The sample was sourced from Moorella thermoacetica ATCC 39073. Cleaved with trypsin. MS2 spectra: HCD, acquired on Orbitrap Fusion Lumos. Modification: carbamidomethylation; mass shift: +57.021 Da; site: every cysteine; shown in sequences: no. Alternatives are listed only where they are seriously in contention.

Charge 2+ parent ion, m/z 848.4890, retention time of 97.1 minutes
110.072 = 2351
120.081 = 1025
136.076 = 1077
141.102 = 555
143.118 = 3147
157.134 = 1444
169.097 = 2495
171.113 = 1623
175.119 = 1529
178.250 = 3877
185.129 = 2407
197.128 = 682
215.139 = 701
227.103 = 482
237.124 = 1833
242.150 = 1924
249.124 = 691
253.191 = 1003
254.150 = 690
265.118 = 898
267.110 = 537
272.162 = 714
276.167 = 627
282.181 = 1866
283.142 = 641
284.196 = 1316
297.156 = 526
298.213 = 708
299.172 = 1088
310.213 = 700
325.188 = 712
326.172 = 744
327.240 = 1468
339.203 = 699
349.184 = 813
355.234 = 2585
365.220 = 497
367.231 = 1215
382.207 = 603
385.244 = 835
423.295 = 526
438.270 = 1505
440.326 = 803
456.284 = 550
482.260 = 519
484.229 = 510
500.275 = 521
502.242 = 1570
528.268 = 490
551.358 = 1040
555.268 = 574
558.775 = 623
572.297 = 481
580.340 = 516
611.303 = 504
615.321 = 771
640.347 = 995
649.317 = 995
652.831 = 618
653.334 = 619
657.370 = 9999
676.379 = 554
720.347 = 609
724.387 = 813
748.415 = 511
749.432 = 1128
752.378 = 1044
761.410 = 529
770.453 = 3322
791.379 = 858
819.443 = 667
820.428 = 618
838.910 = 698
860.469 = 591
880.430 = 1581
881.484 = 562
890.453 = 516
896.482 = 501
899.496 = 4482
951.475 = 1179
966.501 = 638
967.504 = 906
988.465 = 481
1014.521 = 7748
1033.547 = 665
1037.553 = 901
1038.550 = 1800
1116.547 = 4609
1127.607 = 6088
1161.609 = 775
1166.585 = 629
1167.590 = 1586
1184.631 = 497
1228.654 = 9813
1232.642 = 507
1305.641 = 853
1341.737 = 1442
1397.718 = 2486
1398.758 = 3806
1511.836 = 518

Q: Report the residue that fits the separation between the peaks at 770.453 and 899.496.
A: The step is 129.043; glutamate (E) has residue mass 129.043 and matches it.

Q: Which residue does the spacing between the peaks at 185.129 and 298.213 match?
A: The difference is 113.084, which corresponds to leucine or isoleucine (L/I), residue mass 113.084.

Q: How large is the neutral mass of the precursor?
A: 1694.963 Da, the result of (m/z minus 1.00728) times 2.

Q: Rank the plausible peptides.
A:
1. IALGLTLDEIPNAVTR 0.99

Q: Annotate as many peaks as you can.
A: 143.118: internal-LG-CO | 157.134: a2 | 171.113: internal-LG | 175.119: y1 | 185.129: b2 | 197.128: internal-LT-H2O | 215.139: internal-LT | 242.150: internal-ALG | 254.150: internal-GLT-H2O | 272.162: internal-GLT | 276.167: y2 | 283.142: internal-PNA | 284.196: internal-LGL | 298.213: b3 | 325.188: internal-IPN | 327.240: a4 | 355.234: b4 | 382.207: internal-PNAV | 385.244: internal-LGLT | 551.358: b6-H2O | 640.347: y6-NH3 | 657.370: y6 | 770.453: y7 | 881.484: y8-H2O | 899.496: y8 | 1014.521: y9 | 1127.607: y10 | 1228.654: y11 | 1341.737: y12 | 1398.758: y13 | 1511.836: y14